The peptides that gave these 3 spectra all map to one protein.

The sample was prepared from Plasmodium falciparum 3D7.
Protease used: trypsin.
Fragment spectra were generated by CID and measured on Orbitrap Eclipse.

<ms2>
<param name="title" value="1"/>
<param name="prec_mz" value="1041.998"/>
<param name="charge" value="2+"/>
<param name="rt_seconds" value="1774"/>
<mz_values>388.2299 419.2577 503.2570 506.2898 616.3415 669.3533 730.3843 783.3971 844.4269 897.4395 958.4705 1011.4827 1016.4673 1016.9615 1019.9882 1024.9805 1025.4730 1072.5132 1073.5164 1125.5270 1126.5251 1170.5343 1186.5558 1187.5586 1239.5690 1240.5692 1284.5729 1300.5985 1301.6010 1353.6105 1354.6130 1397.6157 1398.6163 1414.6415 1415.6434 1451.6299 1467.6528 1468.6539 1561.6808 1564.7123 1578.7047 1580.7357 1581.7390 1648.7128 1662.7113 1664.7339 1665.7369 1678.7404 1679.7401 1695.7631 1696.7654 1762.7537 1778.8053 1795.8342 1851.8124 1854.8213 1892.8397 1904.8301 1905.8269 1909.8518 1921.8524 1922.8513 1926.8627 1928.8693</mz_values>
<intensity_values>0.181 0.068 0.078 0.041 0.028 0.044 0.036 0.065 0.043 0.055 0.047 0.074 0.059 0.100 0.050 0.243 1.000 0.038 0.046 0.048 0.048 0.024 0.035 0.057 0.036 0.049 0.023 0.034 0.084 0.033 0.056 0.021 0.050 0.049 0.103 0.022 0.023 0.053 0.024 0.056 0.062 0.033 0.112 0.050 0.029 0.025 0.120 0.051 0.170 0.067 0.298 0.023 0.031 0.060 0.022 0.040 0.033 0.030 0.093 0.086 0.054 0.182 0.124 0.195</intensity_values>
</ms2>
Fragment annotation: 388.2299 y3 | 503.2570 y4 | 1011.4827 b6 | 419.2577 b1 | 1695.7631 b12 | 783.3971 b4 | 897.4395 b5 | 1678.7404 b12-NH3 | 1414.6415 y12 | 1240.5692 b8 isotope | 1126.5251 b7 isotope | 1125.5270 b7 | 958.4705 y8 | 1073.5164 y9 isotope | 669.3533 b3 | 844.4269 y7 | 506.2898 b2 | 1072.5132 y9 | 730.3843 y6 | 1239.5690 b8 | 1186.5558 y10 | 1300.5985 y11 | 1580.7357 b11 | 1353.6105 b9 | 616.3415 y5 | 1664.7339 y14 | 1467.6528 b10 | 1397.6157 y12-NH3
What it could be:
* [TMTpro]-NSYNNNNNNNIDVNR, probability 99%

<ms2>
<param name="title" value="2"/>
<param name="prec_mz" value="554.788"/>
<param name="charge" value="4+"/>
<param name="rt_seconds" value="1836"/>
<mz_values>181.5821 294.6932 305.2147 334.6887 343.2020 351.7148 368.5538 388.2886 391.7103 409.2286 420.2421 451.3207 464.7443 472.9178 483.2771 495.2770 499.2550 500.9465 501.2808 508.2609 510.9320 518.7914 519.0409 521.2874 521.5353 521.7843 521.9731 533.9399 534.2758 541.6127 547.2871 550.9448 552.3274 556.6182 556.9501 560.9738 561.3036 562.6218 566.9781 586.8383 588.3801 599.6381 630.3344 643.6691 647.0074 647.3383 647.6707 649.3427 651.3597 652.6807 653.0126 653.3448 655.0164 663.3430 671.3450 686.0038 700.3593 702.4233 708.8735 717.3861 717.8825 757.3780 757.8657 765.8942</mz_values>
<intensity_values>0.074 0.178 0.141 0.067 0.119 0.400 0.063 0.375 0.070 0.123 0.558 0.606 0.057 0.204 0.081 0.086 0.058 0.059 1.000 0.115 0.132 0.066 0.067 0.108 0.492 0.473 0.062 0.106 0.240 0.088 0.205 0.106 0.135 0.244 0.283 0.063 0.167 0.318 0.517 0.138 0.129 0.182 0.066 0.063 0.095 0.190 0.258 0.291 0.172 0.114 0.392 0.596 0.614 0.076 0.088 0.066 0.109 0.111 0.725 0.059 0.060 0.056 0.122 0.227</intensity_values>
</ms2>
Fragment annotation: 708.8735 b7-H3PO4^2 | 451.3207 y1 | 420.2421 b1 | 351.7148 y3^2 | 765.8942 b8-H3PO4^2 | 599.6381 y9^3 | 294.6932 y2^2 | 651.3597 b6-H3PO4^2 | 305.2147 cleaved tag | 586.8383 b5-H3PO4^2 | 552.3274 b4^2 | 588.3801 y2 | 409.2286 y4^2 | 757.8657 b7^2 | 343.2020 y3-NH3^2 | 508.2609 y6-H3PO4^2 | 702.4233 y3 | 671.3450 b3 | 368.5538 b4^3 | 464.7443 y5-H2O^2
What it could be:
* [TMTpro]-DNHK[TMTpro]S[Phospho]EDNHK[TMTpro], probability 99%

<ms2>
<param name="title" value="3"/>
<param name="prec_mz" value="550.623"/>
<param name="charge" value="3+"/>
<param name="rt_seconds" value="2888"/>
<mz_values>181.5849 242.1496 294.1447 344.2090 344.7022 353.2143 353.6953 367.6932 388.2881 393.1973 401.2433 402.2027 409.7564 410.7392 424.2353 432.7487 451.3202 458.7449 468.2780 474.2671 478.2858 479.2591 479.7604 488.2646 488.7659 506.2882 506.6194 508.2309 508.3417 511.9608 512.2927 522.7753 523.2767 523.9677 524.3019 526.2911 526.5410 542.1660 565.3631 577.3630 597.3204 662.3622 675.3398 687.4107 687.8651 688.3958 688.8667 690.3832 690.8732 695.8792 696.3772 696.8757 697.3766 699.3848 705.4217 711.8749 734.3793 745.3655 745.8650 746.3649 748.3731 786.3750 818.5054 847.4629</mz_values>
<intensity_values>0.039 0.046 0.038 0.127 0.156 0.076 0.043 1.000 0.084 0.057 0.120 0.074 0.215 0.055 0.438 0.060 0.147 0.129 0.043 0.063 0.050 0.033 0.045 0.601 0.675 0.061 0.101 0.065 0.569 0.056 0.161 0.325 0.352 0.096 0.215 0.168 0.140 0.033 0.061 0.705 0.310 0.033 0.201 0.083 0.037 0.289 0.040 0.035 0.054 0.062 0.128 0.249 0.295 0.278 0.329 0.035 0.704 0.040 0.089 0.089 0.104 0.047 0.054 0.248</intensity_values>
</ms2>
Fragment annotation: 367.6932 b3^2 | 577.3630 y3-H3PO4 | 734.3793 b3 | 488.7659 b5^2 isotope | 488.2646 b5^2 | 508.3417 y2 | 424.2353 b4^2 | 523.2767 b6-H3PO4^2 isotope | 705.4217 y4-H3PO4 | 522.7753 b6-H3PO4^2 | 597.3204 b2 | 847.4629 b4 | 409.7564 y5-H3PO4^2 | 675.3398 y3 | 451.3202 y1 | 458.7449 y5^2 | 353.2143 y4-H3PO4^2 | 402.2027 y4^2 | 393.1973 y4-H2O^2 | 818.5054 y5-H3PO4 | 478.2858 y6-H3PO4^2 | 786.3750 y4-NH3 | 242.1496 int LQ | 468.2780 b1 | 479.2591 b5-H2O^2
What it could be:
* [TMTpro]-YEHLQS[Phospho]GK[TMTpro], probability 99%

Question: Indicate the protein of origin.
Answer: Protein CINCH (PF3D7_0407800, Q9U0K8).